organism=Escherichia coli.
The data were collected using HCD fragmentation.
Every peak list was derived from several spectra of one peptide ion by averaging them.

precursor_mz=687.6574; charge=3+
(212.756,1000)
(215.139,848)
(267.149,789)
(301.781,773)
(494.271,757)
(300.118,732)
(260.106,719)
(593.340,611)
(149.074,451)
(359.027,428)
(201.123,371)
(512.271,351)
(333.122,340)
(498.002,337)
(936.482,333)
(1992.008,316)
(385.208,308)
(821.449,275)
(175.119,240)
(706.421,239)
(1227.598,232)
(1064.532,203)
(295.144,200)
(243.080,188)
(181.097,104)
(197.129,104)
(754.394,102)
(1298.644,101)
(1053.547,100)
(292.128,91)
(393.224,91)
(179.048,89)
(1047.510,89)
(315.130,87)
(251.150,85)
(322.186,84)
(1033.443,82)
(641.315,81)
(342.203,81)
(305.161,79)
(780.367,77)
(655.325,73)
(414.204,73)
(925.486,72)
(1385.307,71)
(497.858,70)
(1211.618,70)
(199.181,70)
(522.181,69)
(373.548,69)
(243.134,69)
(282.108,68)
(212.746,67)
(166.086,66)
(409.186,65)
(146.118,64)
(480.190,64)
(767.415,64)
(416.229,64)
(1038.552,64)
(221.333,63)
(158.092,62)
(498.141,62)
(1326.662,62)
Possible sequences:
#1 EIPSDIVY[Phospho]QDDLVTAFR | 70%
#2 EIPS[Phospho]DIVYQDDLVTAFR | 30%
Source protein: Purine nucleoside phosphoramidase (hinT, P0ACE7) | Position in protein: 14-30
Peak annotations, assuming the first:
158.092	y1-NH3
175.119	y1
215.139	a2
243.134	b2
282.108	int. PSD-H2O
300.118	int. PSD
305.161	y2-NH3
322.186	y2
393.224	y3
494.271	y4
512.271	int. PSDIV
593.340	y5
655.325	b6
706.421	y6
754.394	b7
821.449	y7
936.482	y8
1047.510	y9-NH3
1064.532	y9